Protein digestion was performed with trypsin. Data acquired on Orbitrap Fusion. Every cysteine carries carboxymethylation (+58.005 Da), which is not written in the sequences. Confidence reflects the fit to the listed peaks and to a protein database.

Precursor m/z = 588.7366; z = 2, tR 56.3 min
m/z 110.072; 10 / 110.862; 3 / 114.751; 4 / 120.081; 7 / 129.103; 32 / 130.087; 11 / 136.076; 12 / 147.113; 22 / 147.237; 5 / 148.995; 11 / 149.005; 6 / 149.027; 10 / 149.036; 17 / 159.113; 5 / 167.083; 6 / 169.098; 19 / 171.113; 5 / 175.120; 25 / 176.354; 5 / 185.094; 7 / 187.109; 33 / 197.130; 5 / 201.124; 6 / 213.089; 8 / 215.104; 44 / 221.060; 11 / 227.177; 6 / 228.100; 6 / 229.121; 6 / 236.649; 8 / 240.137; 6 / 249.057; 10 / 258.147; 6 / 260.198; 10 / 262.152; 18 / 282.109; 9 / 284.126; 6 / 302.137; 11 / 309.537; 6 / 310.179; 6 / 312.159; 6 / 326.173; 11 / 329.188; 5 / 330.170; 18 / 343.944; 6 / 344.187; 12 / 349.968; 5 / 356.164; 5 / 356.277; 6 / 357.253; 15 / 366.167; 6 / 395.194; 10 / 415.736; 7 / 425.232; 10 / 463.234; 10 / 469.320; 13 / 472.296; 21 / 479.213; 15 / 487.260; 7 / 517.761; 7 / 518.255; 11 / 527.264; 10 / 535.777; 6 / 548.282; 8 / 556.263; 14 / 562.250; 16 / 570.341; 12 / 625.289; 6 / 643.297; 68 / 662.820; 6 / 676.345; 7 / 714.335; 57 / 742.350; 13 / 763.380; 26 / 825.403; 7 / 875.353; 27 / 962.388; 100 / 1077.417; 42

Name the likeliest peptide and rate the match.
VDSCASMYSR, 0.99

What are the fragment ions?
[(175.12, "y1 +R"), (262.15, "y2 +S"), (556.26, "y4 +MY"), (643.30, "y5 +S"), (714.34, "y6 +A"), (875.35, "y7 +C"), (962.39, "y8 +S"), (1077.42, "y9 +D"), (215.10, "b2 +VD"), (302.14, "b3 +S"), (625.29, "y5-H2O"), (284.13, "b3-H2O"), (187.11, "a2"), (221.06, "int. SC-CO"), (249.06, "int. SC"), (136.08, "Imm-Y")]

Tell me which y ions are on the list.
y1, y2, y4, y5, y6, y7, y8 and y9.

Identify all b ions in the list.
b2 and b3.